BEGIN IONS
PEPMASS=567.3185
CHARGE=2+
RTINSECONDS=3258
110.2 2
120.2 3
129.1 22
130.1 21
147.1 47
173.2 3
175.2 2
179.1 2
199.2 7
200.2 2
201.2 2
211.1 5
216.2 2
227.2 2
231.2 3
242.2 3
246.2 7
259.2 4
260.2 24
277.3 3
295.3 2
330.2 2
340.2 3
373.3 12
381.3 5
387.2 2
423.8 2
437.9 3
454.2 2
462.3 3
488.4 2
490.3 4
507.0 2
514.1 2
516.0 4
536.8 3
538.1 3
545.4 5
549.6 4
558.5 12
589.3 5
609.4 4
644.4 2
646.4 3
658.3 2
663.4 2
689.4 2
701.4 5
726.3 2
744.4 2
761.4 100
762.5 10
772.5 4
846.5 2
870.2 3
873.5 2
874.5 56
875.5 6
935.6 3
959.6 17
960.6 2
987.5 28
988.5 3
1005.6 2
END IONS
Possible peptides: {"(+42.01)-RYAGVGDIIK": "moderate"}
Peak annotations:
| m/z | ion |
|---|---|
| 147.1 | y1 |
| 260.2 | y2 |
| 373.3 | y3 |
| 488.4 | y4 |
| 545.4 | y5 |
| 644.4 | y6 |
| 701.4 | y7 |
| 772.5 | y8 |
| 935.6 | y9 |
| 199.2 | b1 |
| 490.3 | b4 |
| 589.3 | b5 |
| 646.4 | b6 |
| 761.4 | b7 |
| 874.5 | b8 |
| 987.5 | b9 |
| 129.1 | y1-H2O |
| 242.2 | y2-H2O |
| 744.4 | b7-NH3 |
| 462.3 | a4 |
| 846.5 | a8 |
| 959.6 | a9 |
| 558.5 | precursor-H2O++ |
| 762.5 | b7 isotope |
| 875.5 | b8 isotope |
| 988.5 | b9 isotope |

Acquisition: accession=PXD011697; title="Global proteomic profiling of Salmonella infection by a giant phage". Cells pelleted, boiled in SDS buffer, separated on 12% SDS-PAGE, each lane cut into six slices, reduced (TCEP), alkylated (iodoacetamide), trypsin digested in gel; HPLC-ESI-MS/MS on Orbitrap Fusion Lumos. Recorded for this sample: organism: Salmonella enterica serovar Typhimurium; material: cells; medium: M9CA medium with glucose. Proteolytic enzyme: trypsin. Acquisition instrument: Orbitrap Fusion Lumos. Fragments were measured at unit resolution, so match them within 0.5 m/z.